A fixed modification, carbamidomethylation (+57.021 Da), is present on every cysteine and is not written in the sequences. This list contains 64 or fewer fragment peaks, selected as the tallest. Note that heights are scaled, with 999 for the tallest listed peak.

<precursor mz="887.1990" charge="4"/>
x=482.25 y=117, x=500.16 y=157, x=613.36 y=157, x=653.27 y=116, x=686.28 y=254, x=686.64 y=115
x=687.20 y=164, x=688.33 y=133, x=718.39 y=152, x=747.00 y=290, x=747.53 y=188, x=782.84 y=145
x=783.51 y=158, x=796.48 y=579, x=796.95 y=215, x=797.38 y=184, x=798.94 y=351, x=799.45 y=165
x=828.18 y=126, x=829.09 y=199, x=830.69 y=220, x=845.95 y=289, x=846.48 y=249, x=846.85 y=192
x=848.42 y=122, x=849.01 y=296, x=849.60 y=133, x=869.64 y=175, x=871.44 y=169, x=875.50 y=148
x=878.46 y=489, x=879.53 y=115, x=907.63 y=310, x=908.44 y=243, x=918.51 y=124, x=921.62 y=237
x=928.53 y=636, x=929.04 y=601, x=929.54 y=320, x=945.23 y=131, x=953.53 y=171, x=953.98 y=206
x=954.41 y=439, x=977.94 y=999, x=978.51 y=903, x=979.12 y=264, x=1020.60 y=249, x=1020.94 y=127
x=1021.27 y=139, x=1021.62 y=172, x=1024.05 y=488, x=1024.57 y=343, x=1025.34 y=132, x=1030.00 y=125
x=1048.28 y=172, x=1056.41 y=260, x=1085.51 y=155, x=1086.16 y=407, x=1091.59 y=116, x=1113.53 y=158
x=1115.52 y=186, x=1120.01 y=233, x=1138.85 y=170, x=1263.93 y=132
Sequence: VVVRPGDAIIGDQDGVVCVPAAVAQQVYDNAHGR (very likely)
Calculated mass: 3544.7845 Da
Mass error: -5.0 ppm
Intensity explained: 33%
Bonds covered: 9 of 33
Observed mass: 3544.767 Da
Stretches of unproven order: V1-I9, G11-Q13, C18-V19, A21-R34
Ion assignments: 718.39 b14++, 747.00 b15++, 796.48 b16++, 798.94 y15++, 845.95 b17++, 907.63 b9, 928.53 y17++, 977.94 y18++, 1020.60 b10, 1024.05 b20++, 1056.41 y20++, 1086.16 b22-H2O++, 1113.53 y21++, 1263.93 y24++

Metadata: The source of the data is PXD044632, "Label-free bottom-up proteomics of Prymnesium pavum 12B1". Taxon: Prymnesium parvum. The sample: strain: 12B1; material: lyophilized cell pellet; extract: tryptic peptides (urea/SDS lysate). The proteins underwent trypsin digestion. Fragmentation was carried out by CID, with Orbitrap Fusion as the instrument. Fragment tolerance: 0.5 m/z.